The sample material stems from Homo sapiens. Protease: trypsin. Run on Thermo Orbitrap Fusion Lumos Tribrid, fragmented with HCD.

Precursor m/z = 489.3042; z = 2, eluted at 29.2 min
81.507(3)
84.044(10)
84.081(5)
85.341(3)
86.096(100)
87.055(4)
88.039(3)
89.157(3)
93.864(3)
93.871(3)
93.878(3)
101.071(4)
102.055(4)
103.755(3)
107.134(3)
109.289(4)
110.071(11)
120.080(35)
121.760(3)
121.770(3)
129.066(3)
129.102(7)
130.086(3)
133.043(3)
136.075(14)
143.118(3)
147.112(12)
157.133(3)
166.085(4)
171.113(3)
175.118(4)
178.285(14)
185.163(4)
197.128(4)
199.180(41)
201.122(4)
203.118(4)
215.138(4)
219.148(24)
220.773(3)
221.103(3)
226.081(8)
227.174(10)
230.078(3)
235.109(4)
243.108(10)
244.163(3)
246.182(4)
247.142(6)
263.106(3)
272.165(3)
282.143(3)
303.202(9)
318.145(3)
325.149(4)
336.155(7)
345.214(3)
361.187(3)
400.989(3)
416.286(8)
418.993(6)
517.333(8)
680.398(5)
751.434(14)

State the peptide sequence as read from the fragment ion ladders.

The precursor ion (m/z 489.3042, charge 2+) has a neutral mass of 976.594 Da.

Starting from water plus a proton (19.018), the y series reads from the C-terminus:
y1 147.112: +128.094 = K
y2 246.182: +99.070 = V
y3 303.202: +57.020 = G
y4 416.286: +113.084 = L/I
y5 517.333: +101.047 = T
y6 680.398: +163.065 = Y
y7 751.434: +71.036 = A
How far from the last y ion to MH+? 226.17 = maybe L/I + L/I

That gives (226.17 Da)AYTLGVK; these steps do not settle the rest. Each L may be isoleucine.

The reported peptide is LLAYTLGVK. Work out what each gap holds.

226.17: LL, 226.168 by calculation
Peptide mass: 976.596 Da (calculated).

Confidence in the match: 0.99
Assignments:
147.11  y1 +K
246.18  y2 +V
303.20  y3 +G
416.29  y4 +L
517.33  y5 +T
680.40  y6 +Y
751.43  y7 +A
227.17  b2 +LL
129.10  y1-H2O
130.09  y1-NH3
199.18  a2
143.12  int. LG-CO
171.11  int. LG
197.13  int. TL-H2O
215.14  int. TL
235.11  int. AY
318.15  int. AYT-H2O
336.16  int. AYT
84.08  imm K-NH3
86.10  imm L/I
136.08  imm Y